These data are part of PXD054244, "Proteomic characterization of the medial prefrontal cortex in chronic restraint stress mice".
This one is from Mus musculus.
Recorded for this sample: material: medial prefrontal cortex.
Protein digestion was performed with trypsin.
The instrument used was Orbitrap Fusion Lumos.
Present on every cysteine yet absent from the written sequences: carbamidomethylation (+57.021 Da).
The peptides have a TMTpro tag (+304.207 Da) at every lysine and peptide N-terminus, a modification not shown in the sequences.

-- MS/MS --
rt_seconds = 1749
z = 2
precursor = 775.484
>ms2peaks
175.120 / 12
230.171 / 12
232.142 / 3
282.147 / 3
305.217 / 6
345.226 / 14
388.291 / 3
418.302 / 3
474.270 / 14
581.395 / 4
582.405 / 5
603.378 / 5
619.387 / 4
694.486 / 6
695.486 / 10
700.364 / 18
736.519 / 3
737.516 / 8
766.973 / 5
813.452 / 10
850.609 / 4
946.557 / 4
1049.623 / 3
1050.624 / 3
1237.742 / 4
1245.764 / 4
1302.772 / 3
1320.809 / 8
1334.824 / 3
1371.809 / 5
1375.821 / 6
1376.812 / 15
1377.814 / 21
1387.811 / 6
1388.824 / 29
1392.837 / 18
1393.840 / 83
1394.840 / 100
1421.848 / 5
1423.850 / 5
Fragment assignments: 175.12 -> y1 +R | 232.14 -> y2 +G | 345.23 -> y3 +L | 474.27 -> y4 +E | 700.36 -> y6 +PE | 813.45 -> y7 +L | 737.52 -> b1 +K | 850.61 -> b2 +L | 603.38 -> b5^2 +PEE | 766.97 -> p-NH3^2 | 305.22 -> whole tag
Interpretation: KLPEELGR 0.99
Mods: only the fixed ones | Formula: C57[13C]14H122N14[15N]4O19 | Intensity explained: 21% | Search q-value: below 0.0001 | Source protein: Spectrin beta chain, non-erythrocytic 1 (Sptbn1, Q62261) | Position in protein: 1827-1834 | Stretches of unproven order: P3-E4